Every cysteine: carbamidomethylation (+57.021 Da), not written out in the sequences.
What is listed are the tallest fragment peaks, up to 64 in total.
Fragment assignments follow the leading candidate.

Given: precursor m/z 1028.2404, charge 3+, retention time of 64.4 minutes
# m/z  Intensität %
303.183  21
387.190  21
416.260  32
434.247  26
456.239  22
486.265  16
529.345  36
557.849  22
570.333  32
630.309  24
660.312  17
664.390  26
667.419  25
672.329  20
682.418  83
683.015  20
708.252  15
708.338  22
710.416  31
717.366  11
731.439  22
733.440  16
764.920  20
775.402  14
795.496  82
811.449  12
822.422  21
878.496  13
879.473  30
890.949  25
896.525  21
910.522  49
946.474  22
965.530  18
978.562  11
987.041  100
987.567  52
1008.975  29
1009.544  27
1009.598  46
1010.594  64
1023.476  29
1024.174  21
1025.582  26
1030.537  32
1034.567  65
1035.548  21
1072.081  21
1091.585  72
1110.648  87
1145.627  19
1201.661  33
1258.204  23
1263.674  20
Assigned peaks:
- 303.183: y(2)+
- 416.260: y(3)+
- 456.239: b(4)+
- 529.345: y(4)+
- 682.418: b(6)+
- 731.439: y(6)+
- 795.496: b(7)+
- 910.522: b(8)+
- 987.041: y(19)++
- 1009.598: b(9)+
- 1034.567: y(9)+
- 1091.585: y(10)+
- 1110.648: b(10)+
- 1263.674: y(12)+
Interpretation: VQDLLLLDVTPLSLGLETAGGVM[Oxidation]TTLIQR
ID confidence: 0.90
Modifications: oxidation on M23; Elemental formula: C136H236N34O44S; Precursor mass error: -0.1 ppm; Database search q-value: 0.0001; Organism: Arabidopsis thaliana; Stretches of unproven order: V1-L4, P11-E17, T18-A19, G21-M23, Q28-R29

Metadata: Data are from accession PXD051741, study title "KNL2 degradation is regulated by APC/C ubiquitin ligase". Sampled organism(s): Arabidopsis thaliana. Conditions of this sample: extract: IgG bead affinity purification, in-gel tryptic digest. The enzyme used for digestion was trypsin. Instrument for these spectra: maXis.